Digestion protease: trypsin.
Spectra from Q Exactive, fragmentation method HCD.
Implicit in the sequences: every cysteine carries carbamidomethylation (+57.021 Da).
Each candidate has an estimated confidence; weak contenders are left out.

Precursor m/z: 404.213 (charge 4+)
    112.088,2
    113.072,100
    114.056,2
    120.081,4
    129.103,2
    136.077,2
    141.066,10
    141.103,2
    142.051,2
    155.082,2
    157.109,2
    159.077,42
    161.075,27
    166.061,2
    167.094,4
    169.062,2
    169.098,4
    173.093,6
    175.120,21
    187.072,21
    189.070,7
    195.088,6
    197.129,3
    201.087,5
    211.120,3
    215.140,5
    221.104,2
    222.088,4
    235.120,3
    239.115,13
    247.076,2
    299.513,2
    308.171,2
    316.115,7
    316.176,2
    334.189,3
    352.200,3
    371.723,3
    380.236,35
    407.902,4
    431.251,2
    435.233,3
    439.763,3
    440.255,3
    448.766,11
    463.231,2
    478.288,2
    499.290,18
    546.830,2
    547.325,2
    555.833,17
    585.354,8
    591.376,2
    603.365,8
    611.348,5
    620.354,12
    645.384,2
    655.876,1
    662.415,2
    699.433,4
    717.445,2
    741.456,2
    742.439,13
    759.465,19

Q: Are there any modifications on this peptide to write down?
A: Modifications to report: none.

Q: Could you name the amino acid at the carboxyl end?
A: R, that is, arginine.

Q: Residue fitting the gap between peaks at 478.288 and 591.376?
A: The separation is 113.088, consistent with leucine or isoleucine (L/I) at residue mass 113.084.

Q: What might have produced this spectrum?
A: {"GMDAELTHPAIFRR": 0.99}

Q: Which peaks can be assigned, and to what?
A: 112.088: imm R-NH3, 120.081: imm F, 141.103: int PA-CO, 157.109: y1-H2O, 159.077: int DA-CO, 161.075: a2, 169.098: int PA, 173.093: int AE-CO, 175.120: y1, 187.072: int DA, 189.070: b2, 197.129: int LT-H2O, 201.087: int AE, 211.120: int TH-CO, 215.140: int LT, 221.104: int TH-H2O, 235.120: int HP, 239.115: int TH, 247.076: int MD, 299.513: y7+++, 316.115: int DAE, 334.189: int LTH-H2O, 352.200: int LTH, 371.723: y6-NH3++, 380.236: y6++, 440.255: y7-NH3++, 448.766: y7++, 478.288: y3, 499.290: y8++, 546.830: y9-H2O++, 555.833: y9++, 585.354: int PAIFR, 591.376: y4, 611.348: y10-H2O++, 620.354: y10++, 645.384: y5-NH3, 655.876: y11++, 662.415: y5, 742.439: y6-NH3, 759.465: y6

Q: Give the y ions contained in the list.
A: y1, y3, y4, y5, y6, y7, y8, y9, y10 and y11.

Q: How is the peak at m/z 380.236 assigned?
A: m/z 380.236 is labelled y6++, which refers to the last 6 residues (PAIFRR), charge 2+.

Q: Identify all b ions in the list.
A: b2.

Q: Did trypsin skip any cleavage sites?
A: 1; cleavage was missed after R13.